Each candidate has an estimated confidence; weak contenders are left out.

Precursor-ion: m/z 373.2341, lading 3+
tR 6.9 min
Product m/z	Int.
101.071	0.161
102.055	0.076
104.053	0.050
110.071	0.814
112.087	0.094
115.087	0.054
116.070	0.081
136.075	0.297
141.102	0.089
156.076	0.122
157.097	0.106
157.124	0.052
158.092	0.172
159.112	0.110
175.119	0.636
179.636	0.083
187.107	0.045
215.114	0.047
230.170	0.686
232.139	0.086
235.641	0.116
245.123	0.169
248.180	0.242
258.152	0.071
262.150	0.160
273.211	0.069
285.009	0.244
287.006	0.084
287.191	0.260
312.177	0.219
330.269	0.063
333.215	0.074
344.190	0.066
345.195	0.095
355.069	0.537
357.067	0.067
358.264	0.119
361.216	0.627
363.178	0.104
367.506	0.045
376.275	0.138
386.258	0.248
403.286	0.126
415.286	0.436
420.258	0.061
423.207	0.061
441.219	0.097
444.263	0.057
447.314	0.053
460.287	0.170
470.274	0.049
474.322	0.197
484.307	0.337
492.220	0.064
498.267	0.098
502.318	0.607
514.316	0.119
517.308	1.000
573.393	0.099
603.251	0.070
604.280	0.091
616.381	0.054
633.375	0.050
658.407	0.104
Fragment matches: imm(R-NH3) at 112.09, internal VG at 157.10, y1-NH3 at 158.09, internal SV-CO at 159.11, y1 at 175.12, internal SV at 187.11, tag ion at 230.17, y2-NH3 at 245.12, y2 at 262.15, a1 at 330.27, y3-NH3 at 344.19, y3 at 361.22, b2 at 415.29, b7-NH3++ at 420.26, y4 at 460.29, a3 at 474.32, b3-H2O at 484.31, b3 at 502.32, y5 at 517.31, y6 at 616.38, b5 at 658.41
Peptide: K[+229.1629]GSVGVVSR
Estimated probability: 0.95
Other possibilities: none
Error: -1.2 ppm | Cleavages seen: 7 of 8 | From protein: Succinate--CoA ligase [ADP-forming] subunit alpha (sucD, A0A3T1CJT3) | Location: 145-153 | Residues whose order the peaks leave open: K1-G2

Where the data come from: Organism(s): Qipengyuania flava. Cells lysed in 8 M urea with sonication, reduced, alkylated and digested with trypsin; TMT labelled; high-pH reversed-phase fractionation into 18 fractions; nanoLC-MS/MS on a Q Exactive Plus with an EASY-nLC 1000. Recorded for this sample: strain: 21-3; genome: CP032228; material: cells; genotype: wild type; medium: 2216E marine broth in artificial seawater. The sample was digested using trypsin. Run on Q Exactive Plus, fragmented with HCD.